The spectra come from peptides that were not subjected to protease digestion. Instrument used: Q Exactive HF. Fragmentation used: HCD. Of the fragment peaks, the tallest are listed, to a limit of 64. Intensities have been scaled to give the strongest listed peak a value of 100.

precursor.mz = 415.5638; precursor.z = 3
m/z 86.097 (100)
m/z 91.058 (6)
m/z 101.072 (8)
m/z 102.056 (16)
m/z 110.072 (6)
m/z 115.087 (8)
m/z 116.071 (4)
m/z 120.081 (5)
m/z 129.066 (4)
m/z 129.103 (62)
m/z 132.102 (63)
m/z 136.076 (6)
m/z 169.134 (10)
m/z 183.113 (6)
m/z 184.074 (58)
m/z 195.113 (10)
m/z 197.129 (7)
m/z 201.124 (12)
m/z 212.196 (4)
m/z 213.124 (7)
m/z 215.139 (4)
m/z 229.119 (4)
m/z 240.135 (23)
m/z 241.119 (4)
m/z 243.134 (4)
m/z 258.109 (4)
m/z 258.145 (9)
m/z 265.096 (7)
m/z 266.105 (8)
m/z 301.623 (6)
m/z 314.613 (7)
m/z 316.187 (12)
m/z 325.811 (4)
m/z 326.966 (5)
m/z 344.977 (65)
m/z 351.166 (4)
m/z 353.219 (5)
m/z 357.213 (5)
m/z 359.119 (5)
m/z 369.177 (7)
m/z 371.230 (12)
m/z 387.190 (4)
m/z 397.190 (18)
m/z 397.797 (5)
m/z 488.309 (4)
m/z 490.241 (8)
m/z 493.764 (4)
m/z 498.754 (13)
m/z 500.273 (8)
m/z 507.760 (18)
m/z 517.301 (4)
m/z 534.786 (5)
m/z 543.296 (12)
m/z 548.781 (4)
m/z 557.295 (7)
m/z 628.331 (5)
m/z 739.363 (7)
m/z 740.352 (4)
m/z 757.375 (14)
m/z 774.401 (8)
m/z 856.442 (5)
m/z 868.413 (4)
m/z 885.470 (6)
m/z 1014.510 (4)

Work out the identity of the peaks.
132.102 → y1
488.309 → y4
258.145 → b2
371.230 → b3
500.273 → b4
628.331 → b5
757.375 → b6
885.470 → b7
1014.510 → b8
507.760 → b8++
557.295 → b9++
856.442 → y7-H2O
240.135 → b2-H2O
241.119 → b2-NH3
353.219 → b3-H2O
739.363 → b6-H2O
740.352 → b6-NH3
498.754 → b8-H2O++
548.781 → b9-NH3++
201.124 → internal EV-CO
215.139 → internal EL-CO
229.119 → internal EV
243.134 → internal EL
258.109 → internal EQ
357.213 → internal KEV
369.177 → internal EKE-H2O
387.190 → internal EKE
86.097 → immonium L/I
101.072 → immonium Q
102.056 → immonium E

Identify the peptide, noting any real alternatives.
1. KELEQEKEVL	high

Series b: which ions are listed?
b2, b3, b4, b5, b6, b7, b8 and b9.

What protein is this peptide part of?
Suppressor APC domain-containing protein 2 (SAPCD2, Q86UD0), residues 233 to 242.

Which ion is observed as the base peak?
The annotation at m/z 86.097 is immonium L/I, which stands for the immonium ion of leucine or isoleucine.

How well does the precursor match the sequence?
The calculated m/z comes out at 415.5626, for an error of +2.9 ppm.